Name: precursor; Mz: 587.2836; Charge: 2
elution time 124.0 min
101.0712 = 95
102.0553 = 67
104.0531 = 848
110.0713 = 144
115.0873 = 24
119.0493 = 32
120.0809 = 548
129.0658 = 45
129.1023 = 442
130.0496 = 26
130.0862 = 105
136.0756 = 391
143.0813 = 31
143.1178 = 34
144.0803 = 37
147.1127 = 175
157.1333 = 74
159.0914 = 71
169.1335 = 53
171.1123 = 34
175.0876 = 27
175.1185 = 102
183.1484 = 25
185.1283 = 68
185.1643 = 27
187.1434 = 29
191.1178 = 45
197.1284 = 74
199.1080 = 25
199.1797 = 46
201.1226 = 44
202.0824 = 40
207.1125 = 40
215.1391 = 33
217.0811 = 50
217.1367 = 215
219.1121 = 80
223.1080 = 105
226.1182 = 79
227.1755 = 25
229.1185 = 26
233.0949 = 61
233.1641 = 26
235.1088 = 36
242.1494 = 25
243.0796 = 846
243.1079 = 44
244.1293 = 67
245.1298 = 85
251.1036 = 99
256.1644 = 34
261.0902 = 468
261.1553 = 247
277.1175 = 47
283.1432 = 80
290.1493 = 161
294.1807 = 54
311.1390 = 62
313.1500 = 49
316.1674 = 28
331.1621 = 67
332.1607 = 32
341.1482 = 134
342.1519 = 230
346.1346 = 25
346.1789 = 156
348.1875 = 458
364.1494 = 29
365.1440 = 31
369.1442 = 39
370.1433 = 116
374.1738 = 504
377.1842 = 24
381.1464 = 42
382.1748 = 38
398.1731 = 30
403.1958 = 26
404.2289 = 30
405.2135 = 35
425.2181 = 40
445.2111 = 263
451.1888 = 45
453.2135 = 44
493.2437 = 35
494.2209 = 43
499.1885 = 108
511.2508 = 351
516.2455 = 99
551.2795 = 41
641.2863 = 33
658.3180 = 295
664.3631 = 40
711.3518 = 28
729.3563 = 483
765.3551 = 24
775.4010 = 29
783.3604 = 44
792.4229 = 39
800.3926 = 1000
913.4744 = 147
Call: [Acetyl]-SMIAAFYSNK
Est. probability: 99%
Runners-up: none
Error: -0.8 ppm
Intensity explained: 79%
Backbone bonds with an ion: 9 of 9
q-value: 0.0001
Protein's organism: Mus musculus
Neutral mass: 1172.553 Da
Residues the ladder does not order: none
Fragment matches: 800.3926 = y7+; 104.0531 = immonium M; 243.0796 = b2-H2O+; 120.0809 = immonium F; 374.1738 = b3+; 729.3563 = y6+; 261.0902 = b2+; 348.1875 = y3+; 129.1023 = y1-H2O+; 136.0756 = immonium Y; 511.2508 = y4+; 658.3180 = y5+; 445.2111 = b4+; 261.1553 = y2+; 217.1367 = int(MI-CO); 147.1127 = y1+; 290.1493 = int(AAF); 346.1789 = a3+; 913.4744 = y8+; 223.1080 = int(YS-CO); 130.0862 = y1-NH3+; 516.2455 = b5+; 251.1036 = int(YS); 245.1298 = int(MI); 283.1432 = int(FY-CO); 219.1121 = int(AF); 157.1333 = int(IA-CO); 185.1283 = int(IA); 102.0553 = a1+; 331.1621 = y3-NH3+; 244.1293 = y2-NH3+; 311.1390 = int(FY); 233.0949 = a2+; 191.1178 = int(AF-CO); 783.3604 = y7-NH3+; 453.2135 = int(AAFY); 494.2209 = y4-NH3+; 202.0824 = int(SN); 382.1748 = int(AFY); 493.2437 = y4-H2O+; 256.1644 = int(IAA); 641.2863 = y5-NH3+; 143.0813 = int(AA); 365.1440 = int(YSN); 398.1731 = int(FYS); 711.3518 = y6-H2O+; 316.1674 = int(MIA); 130.0496 = b1+; 115.0873 = int(AA-CO)

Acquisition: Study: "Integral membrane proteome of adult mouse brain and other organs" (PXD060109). The sample was taken from Mus musculus. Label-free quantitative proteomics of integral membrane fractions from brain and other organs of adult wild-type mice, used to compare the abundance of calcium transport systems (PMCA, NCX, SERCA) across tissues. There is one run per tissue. Digestion of the proteins employed trypsin.